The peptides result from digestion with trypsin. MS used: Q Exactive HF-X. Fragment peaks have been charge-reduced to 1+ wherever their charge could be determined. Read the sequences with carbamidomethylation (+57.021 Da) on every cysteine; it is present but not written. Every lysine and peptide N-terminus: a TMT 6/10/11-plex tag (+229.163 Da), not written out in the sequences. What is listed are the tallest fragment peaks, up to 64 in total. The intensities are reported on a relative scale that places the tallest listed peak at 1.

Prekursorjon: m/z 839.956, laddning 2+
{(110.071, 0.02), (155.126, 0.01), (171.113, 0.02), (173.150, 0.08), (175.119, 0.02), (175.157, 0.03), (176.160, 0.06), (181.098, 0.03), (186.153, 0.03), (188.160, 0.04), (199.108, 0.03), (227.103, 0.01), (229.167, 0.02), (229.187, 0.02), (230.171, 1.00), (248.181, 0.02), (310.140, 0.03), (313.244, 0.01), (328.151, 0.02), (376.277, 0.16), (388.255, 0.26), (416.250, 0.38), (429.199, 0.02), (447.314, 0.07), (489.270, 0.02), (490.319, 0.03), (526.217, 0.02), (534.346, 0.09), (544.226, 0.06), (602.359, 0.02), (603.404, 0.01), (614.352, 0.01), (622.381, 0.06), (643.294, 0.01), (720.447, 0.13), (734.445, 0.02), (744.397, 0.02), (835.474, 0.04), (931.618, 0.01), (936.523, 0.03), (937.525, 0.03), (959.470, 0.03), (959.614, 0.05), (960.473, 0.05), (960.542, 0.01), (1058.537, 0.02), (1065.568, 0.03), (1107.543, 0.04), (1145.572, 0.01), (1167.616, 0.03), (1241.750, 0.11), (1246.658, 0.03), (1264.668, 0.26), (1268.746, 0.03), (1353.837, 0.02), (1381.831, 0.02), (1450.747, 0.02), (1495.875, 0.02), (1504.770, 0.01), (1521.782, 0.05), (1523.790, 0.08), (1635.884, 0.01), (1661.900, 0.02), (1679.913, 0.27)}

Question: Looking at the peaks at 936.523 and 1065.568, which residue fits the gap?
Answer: gap=129.045; residue=glutamate (E); residue mass=129.043

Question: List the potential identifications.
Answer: WPTETDVSSAK - confident

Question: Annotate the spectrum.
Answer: y1 +K at 376.277, y2 +A at 447.314, y3 +S at 534.346, y5 +VS at 720.447, y6 +D at 835.474, y7 +T at 936.523, y8 +E at 1065.568, b1 +W at 416.250, b3 +PT at 614.352, b6 +ETD at 959.470, b7 +V at 1058.537, b8 +S at 1145.572, a1 at 388.255, internal PTE-H2O at 310.140, internal PTE at 328.151, internal PTET at 429.199, internal PTETD at 544.226, internal PTETDV at 643.294, cleaved tag at 230.171

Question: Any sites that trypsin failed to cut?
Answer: No missed cleavages.

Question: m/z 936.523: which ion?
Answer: The ion y7 gives the peak at m/z 936.523; it corresponds to the last 7 residues (TDVSSAK), charge 1+.